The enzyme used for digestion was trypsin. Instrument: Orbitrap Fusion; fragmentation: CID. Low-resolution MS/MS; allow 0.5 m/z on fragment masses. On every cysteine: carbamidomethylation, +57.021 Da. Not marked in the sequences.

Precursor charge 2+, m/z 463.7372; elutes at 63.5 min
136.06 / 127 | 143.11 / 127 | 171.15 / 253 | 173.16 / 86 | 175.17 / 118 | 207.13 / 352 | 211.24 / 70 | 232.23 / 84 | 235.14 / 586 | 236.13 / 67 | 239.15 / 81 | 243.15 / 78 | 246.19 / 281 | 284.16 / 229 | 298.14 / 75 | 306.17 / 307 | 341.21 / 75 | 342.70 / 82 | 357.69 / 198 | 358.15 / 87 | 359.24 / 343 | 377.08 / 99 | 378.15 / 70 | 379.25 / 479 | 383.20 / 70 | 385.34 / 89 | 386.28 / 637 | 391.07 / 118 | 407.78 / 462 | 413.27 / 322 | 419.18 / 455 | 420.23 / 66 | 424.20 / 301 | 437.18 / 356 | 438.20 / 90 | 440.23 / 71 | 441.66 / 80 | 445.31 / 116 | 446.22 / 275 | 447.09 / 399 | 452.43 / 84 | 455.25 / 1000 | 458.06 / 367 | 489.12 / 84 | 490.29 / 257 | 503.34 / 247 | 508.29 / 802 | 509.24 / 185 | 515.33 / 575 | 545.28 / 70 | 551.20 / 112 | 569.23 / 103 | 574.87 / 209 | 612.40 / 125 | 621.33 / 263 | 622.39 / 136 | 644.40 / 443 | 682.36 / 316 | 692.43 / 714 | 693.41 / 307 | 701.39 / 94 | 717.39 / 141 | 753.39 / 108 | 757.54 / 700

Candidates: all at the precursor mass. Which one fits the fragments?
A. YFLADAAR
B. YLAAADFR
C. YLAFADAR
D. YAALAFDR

Choice D (YAALAFDR). Number of matched b and y ions: 4 for A, 5 for B, 2 for C and 9 for D.

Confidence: 0.99
Matched peaks: {"175.17": "y1", "437.18": "y3", "508.29": "y4", "621.33": "y5", "692.43": "y6", "235.14": "b2", "306.17": "b3", "419.18": "b4", "490.29": "b5", "207.13": "a2", "438.20": "y3 iso1", "509.24": "y4 iso1", "622.39": "y5 iso1", "693.41": "y6 iso1"}